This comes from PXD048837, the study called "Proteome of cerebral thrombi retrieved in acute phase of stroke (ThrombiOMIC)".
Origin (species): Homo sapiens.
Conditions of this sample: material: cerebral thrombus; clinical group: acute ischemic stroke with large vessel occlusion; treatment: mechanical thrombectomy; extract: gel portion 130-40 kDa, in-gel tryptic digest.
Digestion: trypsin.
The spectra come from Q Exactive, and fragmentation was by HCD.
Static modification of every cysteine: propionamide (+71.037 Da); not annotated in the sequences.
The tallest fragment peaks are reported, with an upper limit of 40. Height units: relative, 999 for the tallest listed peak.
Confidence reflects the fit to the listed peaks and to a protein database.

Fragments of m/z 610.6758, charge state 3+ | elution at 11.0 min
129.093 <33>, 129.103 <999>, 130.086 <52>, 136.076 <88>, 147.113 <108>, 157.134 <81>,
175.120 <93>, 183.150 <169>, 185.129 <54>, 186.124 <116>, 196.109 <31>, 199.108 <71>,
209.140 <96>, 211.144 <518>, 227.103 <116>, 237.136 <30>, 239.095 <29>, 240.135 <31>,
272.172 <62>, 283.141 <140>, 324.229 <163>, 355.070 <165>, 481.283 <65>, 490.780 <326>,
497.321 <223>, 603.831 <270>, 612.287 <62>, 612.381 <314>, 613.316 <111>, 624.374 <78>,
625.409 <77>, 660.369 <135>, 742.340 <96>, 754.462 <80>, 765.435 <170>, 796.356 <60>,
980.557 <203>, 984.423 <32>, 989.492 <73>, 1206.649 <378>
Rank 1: DGKPLLPEPEEKPKPR
Confidence: 0.99
Could also be: none
Mods: none
Chemical formula: C82H136N22O25
Calculated mass: 1829.0047 Da
Precursor mass error: +0.5 ppm
Cleavages seen: 9 of 15
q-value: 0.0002
Organism: Homo sapiens
Residues whose order the peaks leave open: D1-K3, P4-L5, P7-E8, P9-E10, P13-K14
Assigned peaks: 175.120: y1+ | 272.172: y2+ | 283.141: b3-H2O+ | 324.229: int(PLL) | 490.780: y8++ | 497.321: y4+ | 603.831: y10++ | 624.374: b6+ | 625.409: y5+ | 660.369: y11++ | 754.462: y6+ | 765.435: y13++ | 980.557: y8+ | 1206.649: y10+